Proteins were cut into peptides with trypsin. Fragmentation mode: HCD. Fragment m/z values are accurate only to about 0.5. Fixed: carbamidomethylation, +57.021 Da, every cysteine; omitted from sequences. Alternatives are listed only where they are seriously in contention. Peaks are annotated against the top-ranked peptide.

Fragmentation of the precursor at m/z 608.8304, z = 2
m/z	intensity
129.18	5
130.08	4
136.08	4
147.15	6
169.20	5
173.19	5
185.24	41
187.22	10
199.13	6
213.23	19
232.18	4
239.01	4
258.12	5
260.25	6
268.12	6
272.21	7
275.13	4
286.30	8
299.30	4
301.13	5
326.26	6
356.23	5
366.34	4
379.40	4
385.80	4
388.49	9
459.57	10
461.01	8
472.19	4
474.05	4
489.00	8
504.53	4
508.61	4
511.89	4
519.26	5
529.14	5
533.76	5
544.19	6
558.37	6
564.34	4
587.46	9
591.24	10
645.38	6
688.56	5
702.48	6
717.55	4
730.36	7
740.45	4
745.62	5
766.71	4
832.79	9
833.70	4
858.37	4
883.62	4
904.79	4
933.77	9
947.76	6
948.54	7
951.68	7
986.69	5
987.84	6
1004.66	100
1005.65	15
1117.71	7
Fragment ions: 147.15 (y1 +K), 388.49 (y3 +LQ), 459.57 (y4 +A), 587.46 (y5 +Q), 688.56 (y6 +T), 745.62 (y7 +G), 832.79 (y8 +S), 1004.66 (y10 +GD), 1117.71 (y11 +L), 213.23 (b2 +VL), 129.18 (y1-H2O), 986.69 (y10-H2O), 740.45 (b8-H2O), 185.24 (a2), 833.70 (y8 iso1), 1005.65 (y10 iso1)
Putative peptide: VLGDSGTQALQK (prob. 99%)
Formula: C51H89N15O19 | Precursor mass error: +0.3 ppm | Bond coverage: 9 of 11 | Source protein: Beta-ketoacyl-[acyl-carrier-protein] synthase III 1 (fabH1, Q9RT23) | Position in protein: 224-235 | Protein's organism: Deinococcus radiodurans